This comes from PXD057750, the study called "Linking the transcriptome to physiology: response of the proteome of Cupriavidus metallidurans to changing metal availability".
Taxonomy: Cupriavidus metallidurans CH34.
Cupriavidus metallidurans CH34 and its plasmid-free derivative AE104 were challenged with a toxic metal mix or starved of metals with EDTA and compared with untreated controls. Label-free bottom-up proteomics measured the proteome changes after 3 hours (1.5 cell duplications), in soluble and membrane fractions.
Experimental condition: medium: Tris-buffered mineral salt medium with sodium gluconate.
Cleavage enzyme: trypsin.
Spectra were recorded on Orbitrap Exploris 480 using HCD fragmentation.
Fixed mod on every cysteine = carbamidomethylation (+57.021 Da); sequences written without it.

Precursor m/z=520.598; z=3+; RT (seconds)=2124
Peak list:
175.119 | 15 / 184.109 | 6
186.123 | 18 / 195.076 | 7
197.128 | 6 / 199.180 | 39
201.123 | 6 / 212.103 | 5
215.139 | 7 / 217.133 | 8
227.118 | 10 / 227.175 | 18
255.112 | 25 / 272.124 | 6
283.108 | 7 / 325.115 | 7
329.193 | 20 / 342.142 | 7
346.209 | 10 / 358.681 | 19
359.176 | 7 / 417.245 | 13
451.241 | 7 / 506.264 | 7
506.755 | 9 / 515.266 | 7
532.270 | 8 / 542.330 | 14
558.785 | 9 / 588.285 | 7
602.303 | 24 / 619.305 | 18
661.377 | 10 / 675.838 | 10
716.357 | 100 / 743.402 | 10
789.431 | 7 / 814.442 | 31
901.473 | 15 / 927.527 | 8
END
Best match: AAELEEQQGFKPGR (90%)
PTMs: none
Formula: C67H106N20O23
Calculated mass: 1558.7740 Da
Explained intensity: 10%
Cleavages seen: 5 of 13
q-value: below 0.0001
Source protein: Recombination-associated protein RdgC (rdgC, Q1LIS0)
Residues: 85-98
Peak annotations:
* 175.119 = y1
* 272.124 = b3
* 329.193 = y3
* 661.377 = y6
* 789.431 = y7
Likely co-fragmented peptide: NPFSSQGKPSDIER [z=3] - b2 212.103, y3 417.245, y4 532.270, y5 619.305, y6 716.357, y8 901.473